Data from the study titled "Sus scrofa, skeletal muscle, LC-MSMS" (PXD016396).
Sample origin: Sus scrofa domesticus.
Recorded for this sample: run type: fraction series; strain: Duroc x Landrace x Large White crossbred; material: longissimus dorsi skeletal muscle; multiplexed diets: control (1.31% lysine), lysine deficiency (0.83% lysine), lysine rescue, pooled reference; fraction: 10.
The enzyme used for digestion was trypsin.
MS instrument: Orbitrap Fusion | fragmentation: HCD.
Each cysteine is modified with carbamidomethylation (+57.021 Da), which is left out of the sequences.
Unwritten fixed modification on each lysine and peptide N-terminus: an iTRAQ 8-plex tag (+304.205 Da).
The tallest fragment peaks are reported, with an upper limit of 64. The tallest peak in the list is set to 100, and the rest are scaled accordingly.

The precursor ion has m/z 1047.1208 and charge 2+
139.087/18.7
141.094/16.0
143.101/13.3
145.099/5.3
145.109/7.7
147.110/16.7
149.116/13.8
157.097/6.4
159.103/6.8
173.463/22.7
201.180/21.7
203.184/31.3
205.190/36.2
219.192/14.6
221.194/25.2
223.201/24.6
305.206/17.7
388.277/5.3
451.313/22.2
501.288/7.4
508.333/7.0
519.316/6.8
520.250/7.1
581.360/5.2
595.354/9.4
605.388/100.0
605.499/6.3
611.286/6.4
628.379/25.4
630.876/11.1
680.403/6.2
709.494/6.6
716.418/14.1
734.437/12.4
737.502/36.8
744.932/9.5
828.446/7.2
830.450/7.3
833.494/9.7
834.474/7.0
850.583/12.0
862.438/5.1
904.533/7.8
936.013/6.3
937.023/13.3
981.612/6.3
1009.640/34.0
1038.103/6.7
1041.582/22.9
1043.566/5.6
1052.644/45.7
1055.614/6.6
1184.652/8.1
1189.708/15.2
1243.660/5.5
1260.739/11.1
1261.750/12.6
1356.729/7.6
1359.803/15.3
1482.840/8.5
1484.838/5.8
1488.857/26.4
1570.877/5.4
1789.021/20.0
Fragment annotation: {"451.313": "y1 +K", "508.333": "y2 +G", "605.388": "y3 +P", "734.437": "y4 +E", "833.494": "y5 +V", "904.533": "y6 +A", "1041.582": "y7 +H", "1243.660": "y9 +SD", "1356.729": "y10 +L", "737.502": "b1 +K", "850.583": "b2 +L", "1052.644": "b4 +SD", "1189.708": "b5 +H", "595.354": "b5²⁺", "1260.739": "b6 +A", "630.876": "b6²⁺", "1359.803": "b7 +V", "680.403": "b7²⁺", "1488.857": "b8 +E", "744.932": "b8²⁺", "716.418": "y4-H2O", "1038.103": "p-H2O²⁺", "1261.750": "b6 iso1"}
Candidate: KLSDHAVEPGK
Confidence: 99%
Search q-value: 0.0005